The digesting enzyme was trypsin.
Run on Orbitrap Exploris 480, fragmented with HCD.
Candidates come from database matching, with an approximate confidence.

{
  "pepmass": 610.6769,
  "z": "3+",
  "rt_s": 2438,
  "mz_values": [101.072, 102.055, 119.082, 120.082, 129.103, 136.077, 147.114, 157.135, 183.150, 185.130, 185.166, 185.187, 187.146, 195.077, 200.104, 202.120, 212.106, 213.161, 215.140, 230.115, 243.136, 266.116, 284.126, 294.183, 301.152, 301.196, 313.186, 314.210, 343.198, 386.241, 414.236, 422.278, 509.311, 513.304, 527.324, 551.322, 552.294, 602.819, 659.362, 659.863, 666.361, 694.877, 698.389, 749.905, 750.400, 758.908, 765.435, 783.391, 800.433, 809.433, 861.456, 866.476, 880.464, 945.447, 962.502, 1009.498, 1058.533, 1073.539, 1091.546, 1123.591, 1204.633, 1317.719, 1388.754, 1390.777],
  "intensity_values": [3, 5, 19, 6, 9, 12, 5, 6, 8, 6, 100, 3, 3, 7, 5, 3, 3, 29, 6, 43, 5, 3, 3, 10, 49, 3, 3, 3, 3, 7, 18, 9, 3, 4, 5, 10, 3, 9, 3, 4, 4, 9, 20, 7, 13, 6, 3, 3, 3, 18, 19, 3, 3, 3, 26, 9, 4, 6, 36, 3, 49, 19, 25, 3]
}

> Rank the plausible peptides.
1) VITQAILETYFEKFK, very strong

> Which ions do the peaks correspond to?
{"147.114": "y1+", "294.183": "y2+", "422.278": "y3+", "551.322": "y4+", "698.389": "y5+", "861.456": "y6+", "962.502": "y7+", "1091.546": "y8+", "1204.633": "y9+", "602.819": "y9++", "1317.719": "y10+", "659.362": "y10++", "1388.754": "y11+", "694.877": "y11++", "758.908": "y12++", "809.433": "y13++", "213.161": "b2+", "314.210": "b3+", "513.304": "b5+", "129.103": "y1-H2O+", "1073.539": "y8-H2O+", "749.905": "y12-H2O++", "750.400": "y12-NH3++", "800.433": "y13-H2O++", "185.166": "a2+", "157.135": "internal-AI-CO", "185.130": "internal-AI", "187.146": "internal-IT-CO", "200.104": "internal-QA", "202.120": "internal-TQ-CO", "212.106": "internal-TQ-H2O", "215.140": "internal-IT", "230.115": "internal-TQ", "243.136": "internal-LE", "301.152": "internal-TQA", "313.186": "internal-QAI", "343.198": "internal-ITQ", "414.236": "internal-ITQA", "101.072": "immonium Q", "102.055": "immonium E", "120.082": "immonium F", "136.077": "immonium Y", "659.863": "y10++ isotope"}

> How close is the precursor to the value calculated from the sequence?
Computed m/z 610.6731, giving +6.2 ppm error.